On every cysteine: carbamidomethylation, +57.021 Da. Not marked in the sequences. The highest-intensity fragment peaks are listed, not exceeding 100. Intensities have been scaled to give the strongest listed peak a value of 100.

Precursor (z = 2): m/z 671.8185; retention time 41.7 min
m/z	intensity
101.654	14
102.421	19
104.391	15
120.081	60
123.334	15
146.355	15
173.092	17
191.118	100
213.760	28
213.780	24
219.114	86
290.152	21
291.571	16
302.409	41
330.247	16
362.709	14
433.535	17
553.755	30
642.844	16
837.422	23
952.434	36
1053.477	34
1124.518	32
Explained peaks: 837.422 (y8) | 952.434 (y9) | 1053.477 (y10) | 1124.518 (y11) | 219.114 (b2) | 290.152 (b3) | 553.755 (y11-H2O++) | 191.118 (a2) | 173.092 (int. AT) | 120.081 (imm(F))
Hits:
#1 AFATDFQDSAAAK (probable, 90%)
PTMs: none
Precursor mass error: +1.8 ppm
Cleavages seen: 4 of 12
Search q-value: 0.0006
Taxon: Homo sapiens
Cleavage: one end was not made by the enzyme
Order not fixed by the main ion series: A1-F2, F6-K13

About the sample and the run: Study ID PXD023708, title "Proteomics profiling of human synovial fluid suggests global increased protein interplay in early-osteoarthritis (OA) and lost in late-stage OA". The sample material stems from Homo sapiens. Enzyme: trypsin. The mass spectrometer used was Q Exactive HF-X, with HCD as the fragmentation method.